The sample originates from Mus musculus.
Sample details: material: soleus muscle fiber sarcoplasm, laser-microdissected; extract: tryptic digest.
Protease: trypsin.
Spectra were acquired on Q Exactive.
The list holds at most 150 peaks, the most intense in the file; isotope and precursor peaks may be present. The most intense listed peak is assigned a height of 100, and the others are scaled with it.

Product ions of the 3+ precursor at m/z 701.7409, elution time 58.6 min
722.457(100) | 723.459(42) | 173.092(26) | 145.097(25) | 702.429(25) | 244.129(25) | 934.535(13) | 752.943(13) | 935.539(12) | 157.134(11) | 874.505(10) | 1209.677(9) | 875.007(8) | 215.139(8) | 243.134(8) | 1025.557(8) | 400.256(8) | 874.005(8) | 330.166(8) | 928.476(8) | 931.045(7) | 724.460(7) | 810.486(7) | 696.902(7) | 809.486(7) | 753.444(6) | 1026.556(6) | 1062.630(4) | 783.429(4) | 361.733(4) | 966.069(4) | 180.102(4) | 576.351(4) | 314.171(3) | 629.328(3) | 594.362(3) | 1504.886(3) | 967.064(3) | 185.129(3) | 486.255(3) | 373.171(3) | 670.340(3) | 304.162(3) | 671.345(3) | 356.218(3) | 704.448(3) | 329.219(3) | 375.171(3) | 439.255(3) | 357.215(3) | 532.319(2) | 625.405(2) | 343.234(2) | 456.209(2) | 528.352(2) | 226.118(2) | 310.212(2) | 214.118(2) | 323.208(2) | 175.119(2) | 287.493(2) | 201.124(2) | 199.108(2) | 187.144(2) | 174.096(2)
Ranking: {"TAAIEIITLDKPDPPKGPVK": "99%"}
Modified residues: none; Molecular formula: C96H163N23O29; Explained intensity: 76%; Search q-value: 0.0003
Peak identities: 343.234 = y3, 400.256 = y4, 528.352 = y5, 625.405 = y6, 722.457 = y7, 361.733 = y7^2+, 934.535 = y9, 1062.630 = y10, 1504.886 = y14, 752.943 = y14^2+, 809.486 = y15^2+, 874.005 = y16^2+, 966.069 = y18^2+, 173.092 = b2, 244.129 = b3, 357.215 = b4, 486.255 = b5, 226.118 = b3-H2O, 145.097 = a2, 329.219 = a4, 157.134 = int. AI-CO, 185.129 = int. AI, 187.144 = int. IT-CO, 215.139 = int. IT, 243.134 = int. IE, 314.171 = int. AIE, 323.208 = int. PPK, 330.166 = int. TLD, 356.218 = int. IEI, 456.209 = int. DKPD, 576.351 = int. PPKGPV, 174.096 = b2 iso1, 723.459 = y7 iso1, 724.460 = y7 iso2, 753.444 = y14^2+ iso1, 874.505 = y16^2+ iso1, 875.007 = y16^2+ iso2, 935.539 = y9 iso1